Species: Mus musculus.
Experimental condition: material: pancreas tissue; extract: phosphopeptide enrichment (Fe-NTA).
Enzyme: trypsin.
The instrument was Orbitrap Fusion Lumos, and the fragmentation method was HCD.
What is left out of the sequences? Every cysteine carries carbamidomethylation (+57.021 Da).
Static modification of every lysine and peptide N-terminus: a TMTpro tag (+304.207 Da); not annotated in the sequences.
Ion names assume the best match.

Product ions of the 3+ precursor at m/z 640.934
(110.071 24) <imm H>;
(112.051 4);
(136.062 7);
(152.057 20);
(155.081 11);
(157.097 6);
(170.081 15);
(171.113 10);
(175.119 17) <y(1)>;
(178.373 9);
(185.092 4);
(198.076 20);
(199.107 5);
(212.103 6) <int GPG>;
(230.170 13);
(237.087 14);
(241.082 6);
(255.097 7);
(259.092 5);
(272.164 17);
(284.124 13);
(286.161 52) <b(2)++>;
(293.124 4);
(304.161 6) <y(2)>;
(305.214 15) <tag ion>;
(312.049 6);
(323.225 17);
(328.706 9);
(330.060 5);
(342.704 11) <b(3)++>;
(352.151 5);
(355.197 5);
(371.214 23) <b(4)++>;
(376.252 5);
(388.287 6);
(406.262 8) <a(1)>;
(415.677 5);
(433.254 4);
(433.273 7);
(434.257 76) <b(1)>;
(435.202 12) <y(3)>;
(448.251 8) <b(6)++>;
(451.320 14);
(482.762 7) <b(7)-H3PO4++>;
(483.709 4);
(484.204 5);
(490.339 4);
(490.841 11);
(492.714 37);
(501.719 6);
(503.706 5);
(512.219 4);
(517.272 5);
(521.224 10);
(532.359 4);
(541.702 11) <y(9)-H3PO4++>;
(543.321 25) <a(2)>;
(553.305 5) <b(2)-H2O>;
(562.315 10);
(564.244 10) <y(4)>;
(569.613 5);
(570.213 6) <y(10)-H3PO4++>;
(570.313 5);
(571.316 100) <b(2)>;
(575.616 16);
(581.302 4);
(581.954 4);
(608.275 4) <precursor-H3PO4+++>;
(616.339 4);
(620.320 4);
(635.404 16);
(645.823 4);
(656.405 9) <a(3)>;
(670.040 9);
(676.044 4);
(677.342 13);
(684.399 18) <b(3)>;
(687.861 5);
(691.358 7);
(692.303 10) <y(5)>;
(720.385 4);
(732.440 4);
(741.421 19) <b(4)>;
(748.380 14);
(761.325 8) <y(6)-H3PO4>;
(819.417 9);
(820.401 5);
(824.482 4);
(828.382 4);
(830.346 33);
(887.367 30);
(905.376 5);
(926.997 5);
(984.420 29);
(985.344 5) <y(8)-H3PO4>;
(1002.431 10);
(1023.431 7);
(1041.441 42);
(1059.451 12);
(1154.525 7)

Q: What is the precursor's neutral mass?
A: 1919.780 Da. Working: subtract the proton mass 1.00728 from the m/z, then multiply by 3.

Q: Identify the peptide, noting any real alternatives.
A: EHLGPGS[Phospho]S[Phospho]QEMER
Reliability: 99%